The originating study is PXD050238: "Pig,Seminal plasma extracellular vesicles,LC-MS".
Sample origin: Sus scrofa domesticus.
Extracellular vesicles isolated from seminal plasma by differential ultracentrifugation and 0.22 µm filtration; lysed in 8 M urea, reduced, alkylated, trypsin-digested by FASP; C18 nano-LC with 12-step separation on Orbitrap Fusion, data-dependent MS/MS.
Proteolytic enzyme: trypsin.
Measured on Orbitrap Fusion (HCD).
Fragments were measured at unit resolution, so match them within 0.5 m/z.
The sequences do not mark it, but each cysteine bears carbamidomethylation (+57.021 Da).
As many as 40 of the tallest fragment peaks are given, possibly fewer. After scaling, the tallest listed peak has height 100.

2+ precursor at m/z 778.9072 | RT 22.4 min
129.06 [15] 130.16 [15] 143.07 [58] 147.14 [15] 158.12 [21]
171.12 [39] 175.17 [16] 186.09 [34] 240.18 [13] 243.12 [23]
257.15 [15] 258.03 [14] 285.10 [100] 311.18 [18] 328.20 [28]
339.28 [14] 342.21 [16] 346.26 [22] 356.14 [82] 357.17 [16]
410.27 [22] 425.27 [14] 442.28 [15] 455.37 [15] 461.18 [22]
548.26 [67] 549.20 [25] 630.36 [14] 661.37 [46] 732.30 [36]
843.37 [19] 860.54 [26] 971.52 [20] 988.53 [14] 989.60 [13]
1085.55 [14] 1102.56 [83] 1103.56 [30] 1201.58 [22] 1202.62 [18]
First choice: GINAVNQQAISN(deam)AQK [98%]
Mods: deamidation on N12; Theoretical neutral mass: 1555.7954 Da; Precursor mass error: +2.8 ppm; Precursor neutral mass: 1555.800 Da
Annotated peaks: 129.06: y1-H2O; 143.07: a2; 147.14: y1; 171.12: b2; 257.15: a3 or y2-H2O; 285.10: b3; 328.20: a4 or y3-H2O; 339.28: b4-NH3; 346.26: y3; 356.14: b4; 357.17: b4+i; 455.37: b5; 461.18: y4; 548.26: y5; 549.20: y5+i; 661.37: y6; 732.30: y7; 843.37: y8-NH3; 860.54: y8; 971.52: y9-NH3; 988.53: y9; 1085.55: y10-NH3; 1102.56: y10; 1103.56: y10+i; 1201.58: y11; 1202.62: y11+i